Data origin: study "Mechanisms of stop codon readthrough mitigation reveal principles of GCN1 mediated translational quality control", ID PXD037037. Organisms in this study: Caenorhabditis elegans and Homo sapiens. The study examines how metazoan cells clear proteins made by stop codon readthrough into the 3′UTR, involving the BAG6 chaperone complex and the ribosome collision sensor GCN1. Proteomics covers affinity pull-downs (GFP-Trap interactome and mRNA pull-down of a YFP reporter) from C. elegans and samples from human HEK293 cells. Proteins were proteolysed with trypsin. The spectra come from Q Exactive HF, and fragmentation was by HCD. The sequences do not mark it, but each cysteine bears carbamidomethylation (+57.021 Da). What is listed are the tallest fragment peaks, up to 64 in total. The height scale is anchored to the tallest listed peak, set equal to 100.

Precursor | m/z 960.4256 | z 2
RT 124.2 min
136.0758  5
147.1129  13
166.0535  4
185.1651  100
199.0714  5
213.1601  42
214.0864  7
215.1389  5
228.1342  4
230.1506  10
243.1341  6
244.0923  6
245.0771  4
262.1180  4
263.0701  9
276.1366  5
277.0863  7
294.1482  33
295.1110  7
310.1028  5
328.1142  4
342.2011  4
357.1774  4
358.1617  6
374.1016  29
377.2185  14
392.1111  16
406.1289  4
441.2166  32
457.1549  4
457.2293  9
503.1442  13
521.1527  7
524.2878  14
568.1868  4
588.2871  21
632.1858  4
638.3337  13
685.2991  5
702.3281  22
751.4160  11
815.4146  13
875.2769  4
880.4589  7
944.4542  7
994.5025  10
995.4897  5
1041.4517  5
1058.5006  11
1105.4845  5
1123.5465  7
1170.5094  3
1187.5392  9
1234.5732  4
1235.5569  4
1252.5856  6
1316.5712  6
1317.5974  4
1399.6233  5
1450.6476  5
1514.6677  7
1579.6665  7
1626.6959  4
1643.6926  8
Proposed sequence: VIEDM(ox)EENELNFFM(ox)K
Chance of being right: 0.99
PTMs: oxidation on M5 and oxidation on M14; Formula: C83H126N18O30S2; Calculated mass: 1918.8329 Da; Bonds covered: 13 of 14; From protein: NADH dehydrogenase [ubiquinone] 1 beta subcomplex subunit 10 (ndub-10, Q93831); Residues: 131-145; Precursor neutral mass: 1918.837 Da; Residues the ladder does not order: V1-I2
Fragment assignments:
136.0758  5 "?"
147.1129  13 "y1"
166.0535  4 "?"
185.1651  100 "a2"
199.0714  5 "?"
213.1601  42 "b2"
214.0864  7 "?"
215.1389  5 "int IE-CO"
228.1342  4 "int LN"
230.1506  10 "y2-CH4SO"
243.1341  6 "int IE"
244.0923  6 "int EN"
245.0771  4 "int ED"
262.1180  4 "int NF"
263.0701  9 "int DM(ox)"
276.1366  5 "y2-H2O"
277.0863  7 "int M(ox)E"
294.1482  33 "y2"
295.1110  7 "int FM(ox)"
310.1028  5 "?"
328.1142  4 "?"
342.2011  4 "b3"
357.1774  4 "int NEL"
358.1617  6 "int IED"
374.1016  29 "int EDM(ox)-H2O"
377.2185  14 "y3-CH4SO"
392.1111  16 "int EDM(ox)"
406.1289  4 "int M(ox)EE"
441.2166  32 "y3"
457.1549  4 "?"
457.2293  9 "b4"
503.1442  13 "?"
521.1527  7 "int EDM(ox)E"
524.2878  14 "y4-CH4SO"
568.1868  4 "?"
588.2871  21 "y4"
632.1858  4 "?"
638.3337  13 "y5-CH4SO"
685.2991  5 "y5-NH3"
702.3281  22 "y5"
751.4160  11 "y6-CH4SO"
815.4146  13 "y6"
875.2769  4 "?"
880.4589  7 "y7-CH4SO"
944.4542  7 "y7"
994.5025  10 "y8-CH4SO"
995.4897  5 "?"
1041.4517  5 "?"
1058.5006  11 "y8"
1105.4845  5 "?"
1123.5465  7 "y9-CH4SO"
1170.5094  3 "y9-NH3"
1187.5392  9 "y9"
1234.5732  4 "?"
1235.5569  4 "?"
1252.5856  6 "y10-CH4SO"
1316.5712  6 "y10"
1317.5974  4 "?"
1399.6233  5 "y11-CH4SO"
1450.6476  5 "?"
1514.6677  7 "?"
1579.6665  7 "?"
1626.6959  4 "b13"
1643.6926  8 "y13-CH4SO"